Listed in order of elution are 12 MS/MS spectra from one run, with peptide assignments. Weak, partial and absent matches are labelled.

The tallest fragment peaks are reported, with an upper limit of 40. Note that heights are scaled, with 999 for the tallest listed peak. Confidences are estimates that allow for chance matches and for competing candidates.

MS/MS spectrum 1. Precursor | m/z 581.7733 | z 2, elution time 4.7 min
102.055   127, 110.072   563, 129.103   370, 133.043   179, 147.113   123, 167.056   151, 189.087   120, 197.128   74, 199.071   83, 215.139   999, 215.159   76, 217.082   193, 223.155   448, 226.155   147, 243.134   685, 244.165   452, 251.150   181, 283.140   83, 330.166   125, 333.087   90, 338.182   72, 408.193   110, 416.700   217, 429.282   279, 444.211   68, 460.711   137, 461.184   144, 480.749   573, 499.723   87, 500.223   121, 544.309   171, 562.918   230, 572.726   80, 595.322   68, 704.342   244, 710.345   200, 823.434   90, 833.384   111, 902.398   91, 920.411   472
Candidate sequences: not identified
Observed mass: 1161.532 Da

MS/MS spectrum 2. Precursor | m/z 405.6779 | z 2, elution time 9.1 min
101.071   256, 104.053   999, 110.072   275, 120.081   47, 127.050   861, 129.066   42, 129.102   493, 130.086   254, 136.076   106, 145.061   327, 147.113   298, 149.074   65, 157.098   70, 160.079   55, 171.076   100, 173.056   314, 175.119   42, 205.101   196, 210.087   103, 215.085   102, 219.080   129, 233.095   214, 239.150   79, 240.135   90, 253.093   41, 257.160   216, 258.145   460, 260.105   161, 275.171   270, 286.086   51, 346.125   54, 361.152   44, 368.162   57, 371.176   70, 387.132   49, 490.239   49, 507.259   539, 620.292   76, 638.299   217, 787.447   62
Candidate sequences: {"GDMTMQK": "leaning"}
Observed mass: 809.341 Da
Fragment ions:
mz,ion
104.053,imm(M)
507.259,y4
129.102,y1-H2O
258.145,y2-NH3
145.061,a2
173.056,b2
147.113,y1
275.171,y2
101.071,imm(Q)
130.086,y1-NH3
638.299,y5
257.160,y2-H2O
233.095,MT internal
205.101,MT-CO internal
260.105,MQ internal
215.085,MT-H2O internal
620.292,y5-H2O
368.162,y6-H2O 2+
286.086,b3-H2O
387.132,b4-H2O
361.152,TMQ internal

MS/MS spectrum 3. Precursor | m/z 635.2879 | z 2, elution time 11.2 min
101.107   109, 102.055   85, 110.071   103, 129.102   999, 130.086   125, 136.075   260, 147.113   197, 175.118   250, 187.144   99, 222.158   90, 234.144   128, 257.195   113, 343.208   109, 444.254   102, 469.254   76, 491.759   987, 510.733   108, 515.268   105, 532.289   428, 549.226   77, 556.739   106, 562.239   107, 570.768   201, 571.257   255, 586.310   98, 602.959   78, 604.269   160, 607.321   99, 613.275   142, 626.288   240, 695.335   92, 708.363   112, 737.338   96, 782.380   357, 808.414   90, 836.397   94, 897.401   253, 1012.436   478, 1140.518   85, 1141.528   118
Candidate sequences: not identified
Observed mass: 1268.561 Da

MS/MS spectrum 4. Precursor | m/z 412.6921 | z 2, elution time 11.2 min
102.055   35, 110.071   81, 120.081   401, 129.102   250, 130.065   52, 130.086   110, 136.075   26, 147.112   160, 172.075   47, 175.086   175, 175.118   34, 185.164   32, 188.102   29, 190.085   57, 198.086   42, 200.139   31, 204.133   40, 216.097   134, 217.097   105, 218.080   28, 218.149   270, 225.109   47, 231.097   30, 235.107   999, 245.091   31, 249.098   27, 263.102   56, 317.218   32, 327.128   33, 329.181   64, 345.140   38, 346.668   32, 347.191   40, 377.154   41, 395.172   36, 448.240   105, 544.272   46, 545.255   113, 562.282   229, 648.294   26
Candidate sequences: {"DFNTEAK": "fairly confident"}
PTMs: none; Chemical formula: C35H53N9O14; Mass error: -1.9 ppm; Share of listed intensity explained: 79%; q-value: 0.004; Observed mass: 823.370 Da
Fragment ions:
mz,ion
235.107,a2
120.081,imm(F)
218.149,y2
129.102,y1-H2O
562.282,y5
147.112,y1
216.097,NT internal
545.255,y5-NH3
130.086,y1-NH3
448.240,y4
329.181,y3-H2O
263.102,b2
544.272,y5-H2O
198.086,NT-H2O internal
347.191,y3
345.140,NTE internal
102.055,imm(E)
327.128,NTE-H2O internal
346.668,y6-NH3 2+
200.139,y2-H2O
245.091,b2-H2O
231.097,TE internal
188.102,NT-CO internal

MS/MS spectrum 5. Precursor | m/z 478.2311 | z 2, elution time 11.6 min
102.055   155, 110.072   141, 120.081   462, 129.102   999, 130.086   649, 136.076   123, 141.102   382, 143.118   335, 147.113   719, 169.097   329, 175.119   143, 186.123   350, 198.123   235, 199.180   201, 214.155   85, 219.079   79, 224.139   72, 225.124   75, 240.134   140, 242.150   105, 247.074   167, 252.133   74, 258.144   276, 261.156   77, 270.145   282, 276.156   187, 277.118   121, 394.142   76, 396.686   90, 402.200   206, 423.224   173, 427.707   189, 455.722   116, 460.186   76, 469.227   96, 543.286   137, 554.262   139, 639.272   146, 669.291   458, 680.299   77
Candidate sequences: {"AKMDSFEK": "tentative", "ASVQM(+15.99)FEK": "doubtful"}
More than one sequence is compatible with the scan.
Observed mass: 954.448 Da
Fragment ions for the first candidate:
mz,ion
129.102,y1-H2O
147.113,y1
130.086,y1-NH3
120.081,imm(F)
258.144,y2-H2O
276.156,y2
423.224,y3
102.055,imm(E)
469.227,precursor-H2O 2+
680.299,b6

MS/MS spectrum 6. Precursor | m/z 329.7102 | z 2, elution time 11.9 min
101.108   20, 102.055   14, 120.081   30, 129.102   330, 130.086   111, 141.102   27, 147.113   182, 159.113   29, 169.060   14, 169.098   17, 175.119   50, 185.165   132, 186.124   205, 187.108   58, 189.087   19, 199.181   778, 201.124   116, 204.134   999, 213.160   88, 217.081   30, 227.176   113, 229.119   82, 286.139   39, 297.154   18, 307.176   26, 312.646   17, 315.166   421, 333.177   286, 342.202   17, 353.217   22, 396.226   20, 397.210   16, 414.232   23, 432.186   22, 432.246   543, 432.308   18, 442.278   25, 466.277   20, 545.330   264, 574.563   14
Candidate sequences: unassigned
Observed mass: 657.406 Da

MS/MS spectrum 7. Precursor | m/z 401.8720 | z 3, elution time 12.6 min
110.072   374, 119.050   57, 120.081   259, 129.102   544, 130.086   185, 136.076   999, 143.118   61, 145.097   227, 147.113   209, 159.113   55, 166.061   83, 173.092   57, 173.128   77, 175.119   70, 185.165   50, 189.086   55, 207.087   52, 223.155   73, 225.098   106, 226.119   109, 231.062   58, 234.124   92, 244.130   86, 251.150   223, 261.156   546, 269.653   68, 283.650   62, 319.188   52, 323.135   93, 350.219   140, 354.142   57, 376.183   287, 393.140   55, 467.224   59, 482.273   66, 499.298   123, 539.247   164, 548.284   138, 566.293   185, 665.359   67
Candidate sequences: not identified
Observed mass: 1202.594 Da

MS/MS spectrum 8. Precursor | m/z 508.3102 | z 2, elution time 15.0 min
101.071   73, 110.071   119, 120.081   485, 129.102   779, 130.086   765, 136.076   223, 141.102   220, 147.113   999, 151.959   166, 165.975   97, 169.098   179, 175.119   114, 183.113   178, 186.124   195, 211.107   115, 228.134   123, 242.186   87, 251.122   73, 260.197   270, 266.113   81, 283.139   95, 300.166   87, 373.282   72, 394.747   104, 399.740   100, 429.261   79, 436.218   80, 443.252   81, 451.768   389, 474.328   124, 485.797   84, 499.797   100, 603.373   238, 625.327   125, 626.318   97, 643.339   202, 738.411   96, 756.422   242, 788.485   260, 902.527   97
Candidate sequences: {"DGQKLTLIK": "fairly confident"}
PTMs: none; Chemical formula: C45H82N12O14; Mass error: -1.5 ppm; Share of listed intensity explained: 50%; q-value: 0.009; Observed mass: 1014.606 Da
Fragment ions:
mz,ion
147.113,y1
129.102,y1-H2O
130.086,y1-NH3
260.197,y2
756.422,b7
643.339,b6
625.327,b6-H2O
474.328,y4
499.797,precursor-NH3 2+
626.318,b6-NH3
738.411,b7-H2O
242.186,y2-H2O
101.071,imm(Q)
373.282,y3

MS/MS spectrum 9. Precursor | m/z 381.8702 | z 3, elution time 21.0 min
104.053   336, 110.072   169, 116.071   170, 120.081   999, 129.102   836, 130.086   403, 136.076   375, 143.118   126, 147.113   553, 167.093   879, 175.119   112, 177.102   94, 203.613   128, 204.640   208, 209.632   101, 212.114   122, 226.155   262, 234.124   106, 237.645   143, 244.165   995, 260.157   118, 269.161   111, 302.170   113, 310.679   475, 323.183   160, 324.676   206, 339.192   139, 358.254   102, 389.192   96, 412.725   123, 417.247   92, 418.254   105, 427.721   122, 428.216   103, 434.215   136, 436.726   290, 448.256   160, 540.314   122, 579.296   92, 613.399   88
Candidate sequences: none found
Observed mass: 1142.589 Da

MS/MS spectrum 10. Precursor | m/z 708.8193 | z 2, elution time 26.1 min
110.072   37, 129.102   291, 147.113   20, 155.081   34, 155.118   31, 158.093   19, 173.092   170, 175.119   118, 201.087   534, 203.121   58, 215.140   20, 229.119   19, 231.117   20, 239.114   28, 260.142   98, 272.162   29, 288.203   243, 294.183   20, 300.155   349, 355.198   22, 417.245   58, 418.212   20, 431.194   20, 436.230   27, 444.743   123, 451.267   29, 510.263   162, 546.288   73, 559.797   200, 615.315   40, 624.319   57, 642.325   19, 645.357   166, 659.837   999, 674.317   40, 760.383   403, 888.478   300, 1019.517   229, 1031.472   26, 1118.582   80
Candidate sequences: no reliable match
Observed mass: 1415.624 Da

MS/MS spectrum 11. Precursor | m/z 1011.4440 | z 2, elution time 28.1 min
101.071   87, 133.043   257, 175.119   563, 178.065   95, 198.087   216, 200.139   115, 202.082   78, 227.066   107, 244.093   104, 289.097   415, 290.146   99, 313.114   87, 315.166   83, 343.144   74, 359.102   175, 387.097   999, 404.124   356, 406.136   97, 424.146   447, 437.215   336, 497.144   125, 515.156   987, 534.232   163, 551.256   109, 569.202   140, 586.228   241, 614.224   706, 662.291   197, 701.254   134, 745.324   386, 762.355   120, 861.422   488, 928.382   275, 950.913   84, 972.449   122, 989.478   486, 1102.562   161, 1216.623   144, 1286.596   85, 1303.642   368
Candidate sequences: unassigned
Observed mass: 2020.873 Da

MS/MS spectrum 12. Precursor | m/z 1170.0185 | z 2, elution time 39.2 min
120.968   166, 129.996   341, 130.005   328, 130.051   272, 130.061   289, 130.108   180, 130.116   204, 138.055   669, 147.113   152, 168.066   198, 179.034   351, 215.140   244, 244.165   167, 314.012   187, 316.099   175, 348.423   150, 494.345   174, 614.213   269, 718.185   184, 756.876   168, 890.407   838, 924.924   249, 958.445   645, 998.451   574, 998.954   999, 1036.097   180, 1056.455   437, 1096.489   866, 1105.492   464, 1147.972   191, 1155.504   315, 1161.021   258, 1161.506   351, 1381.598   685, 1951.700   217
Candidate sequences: none found
Observed mass: 2338.022 Da

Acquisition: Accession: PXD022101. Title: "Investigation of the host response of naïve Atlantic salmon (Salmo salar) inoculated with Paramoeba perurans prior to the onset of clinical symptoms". The sample was prepared from Salmo salar. Naive Atlantic salmon were challenged with the amoeba Paramoeba perurans, the cause of amoebic gill disease, and gill and serum were sampled from unchallenged controls and at 2, 3, 4, 7, 9, 11 and 14 days post-inoculation (four fish per timepoint). Label-free proteomics compared each timepoint with naive controls to characterise the early host immune response. This deposit holds serum runs only. Serum diluted in Tris/SDS buffer, reduced with DTT, FASP clean-up, iodoacetamide alkylation, trypsin digestion, C18 StageTip desalting; 60 min C18 nanoLC gradient, Q Exactive data-dependent top-12 HCD, label-free. Recorded for this sample: material: blood serum. Digestion of the proteins employed trypsin. Mass spectrometer: Q Exactive. Fragmentation method: HCD.